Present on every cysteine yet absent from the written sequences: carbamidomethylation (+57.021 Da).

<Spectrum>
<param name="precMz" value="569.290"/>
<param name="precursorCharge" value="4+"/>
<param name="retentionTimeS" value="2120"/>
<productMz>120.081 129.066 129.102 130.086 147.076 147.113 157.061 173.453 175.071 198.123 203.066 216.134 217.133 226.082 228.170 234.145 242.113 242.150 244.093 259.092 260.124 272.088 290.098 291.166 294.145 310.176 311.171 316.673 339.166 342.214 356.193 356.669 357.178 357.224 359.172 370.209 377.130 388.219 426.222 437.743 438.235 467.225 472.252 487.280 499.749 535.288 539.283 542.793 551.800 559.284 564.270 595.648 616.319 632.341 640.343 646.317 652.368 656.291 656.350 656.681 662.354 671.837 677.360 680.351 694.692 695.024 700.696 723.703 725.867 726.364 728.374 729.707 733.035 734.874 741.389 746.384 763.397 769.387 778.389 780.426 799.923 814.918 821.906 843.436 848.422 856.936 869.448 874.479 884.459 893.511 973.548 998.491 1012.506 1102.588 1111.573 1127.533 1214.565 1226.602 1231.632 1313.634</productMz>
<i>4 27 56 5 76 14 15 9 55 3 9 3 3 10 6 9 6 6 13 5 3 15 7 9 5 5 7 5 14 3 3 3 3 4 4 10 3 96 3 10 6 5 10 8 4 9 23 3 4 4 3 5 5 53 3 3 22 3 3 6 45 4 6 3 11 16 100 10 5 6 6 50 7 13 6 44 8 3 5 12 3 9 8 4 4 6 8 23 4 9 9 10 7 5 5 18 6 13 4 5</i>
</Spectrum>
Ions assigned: 147.11 y1 +K, 234.15 y2 +S, 291.17 y3 +G, 388.22 y4 +P, 535.29 y5 +F, 632.34 y6 +P, 316.67 y6++, 746.38 y7 +N, 874.48 y8 +K, 437.74 y8++, 973.55 y9 +V, 487.28 y9++, 1102.59 y10 +E, 551.80 y10++, 1231.63 y11 +E, 616.32 y11++, 680.35 y12++ +Q, 814.92 y15++ +PAT, 595.65 y16+++ +R, 662.35 y18+++ +SI, 700.70 y19+++ +D, 729.71 y20+++ +S, 175.07 b2 +SS, 290.10 b3 +D, 377.13 b4 +S, 646.32 b6 +IR, 821.91 b15++, 129.10 y1-H2O, 130.09 y1-NH3, 216.13 y2-H2O, 370.21 y4-H2O, 728.37 y7-H2O, 542.79 y10-H2O++, 671.84 y12-NH3++, 884.46 y16-NH3++, 157.06 b2-H2O, 272.09 b3-H2O, 147.08 a2, 203.07 SD internal, 228.17 VK internal, 242.11 PGS internal, 259.09 EE internal, 342.21 VKN internal, 357.22 SIR internal, 359.17 NPF internal, 472.25 DSIR internal, 656.29 PATQEE internal, 120.08 immonium F
Putative IDs: {"SSDSIRPATQEEVKNPFPGSK": "99%"}
PTMs: none
Molecular formula: C97H156N28O35
Cleavages seen: 18 of 20
Species: Sulfurospirillum multivorans
Cleavage: one end was not made by the enzyme
Order not fixed by the main ion series: P7-T9

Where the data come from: Species in the dataset: Sulfurospirillum multivorans and Sulfurospirillum cavolei NBRC 109482. Sample details: material: cells; extract: crude extract, short SDS gel cleanup. The peptides result from digestion with trypsin. Fragmentation: HCD; instrument: Orbitrap Fusion.